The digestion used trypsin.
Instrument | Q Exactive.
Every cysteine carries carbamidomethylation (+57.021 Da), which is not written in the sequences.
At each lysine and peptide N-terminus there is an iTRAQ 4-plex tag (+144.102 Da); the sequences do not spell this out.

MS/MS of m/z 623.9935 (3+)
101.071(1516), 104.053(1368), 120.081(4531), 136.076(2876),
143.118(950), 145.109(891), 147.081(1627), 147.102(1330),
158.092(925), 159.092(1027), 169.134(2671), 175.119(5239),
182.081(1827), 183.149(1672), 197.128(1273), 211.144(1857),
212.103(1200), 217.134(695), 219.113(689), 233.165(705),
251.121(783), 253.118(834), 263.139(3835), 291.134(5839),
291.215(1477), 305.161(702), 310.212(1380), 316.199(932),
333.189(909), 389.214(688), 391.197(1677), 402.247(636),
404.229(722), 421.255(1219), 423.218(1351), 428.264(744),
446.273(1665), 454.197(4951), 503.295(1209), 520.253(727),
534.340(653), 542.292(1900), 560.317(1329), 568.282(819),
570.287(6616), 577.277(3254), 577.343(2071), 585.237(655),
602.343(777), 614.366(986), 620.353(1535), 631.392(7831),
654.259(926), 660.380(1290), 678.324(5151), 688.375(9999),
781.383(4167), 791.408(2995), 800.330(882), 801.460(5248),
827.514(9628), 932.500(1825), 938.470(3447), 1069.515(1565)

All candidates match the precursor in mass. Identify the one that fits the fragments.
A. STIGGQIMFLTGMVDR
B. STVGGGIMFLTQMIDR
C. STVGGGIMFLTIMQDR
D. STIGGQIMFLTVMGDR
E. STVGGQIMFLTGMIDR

Answer A: STIGGQIMFLTGMVDR. Matched b and y ion counts: 15 for A, 2 for B, 2 for C, 13 for D and 2 for E.

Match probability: 0.99
Assignments:
y1 175.119
y3 389.214
y4 520.253
y5 577.277
y6 678.324
y7 791.408
y8 938.470
y9 1069.515
b2 333.189
b3 446.273
b4 503.295
b5 560.317
b6 688.375
b7 801.460
b8 932.500
y1-NH3 158.092
b3-H2O 428.264
a6 660.380
imm(Q) 101.071
imm(M) 104.053
imm(F) 120.081
cleaved tag 145.109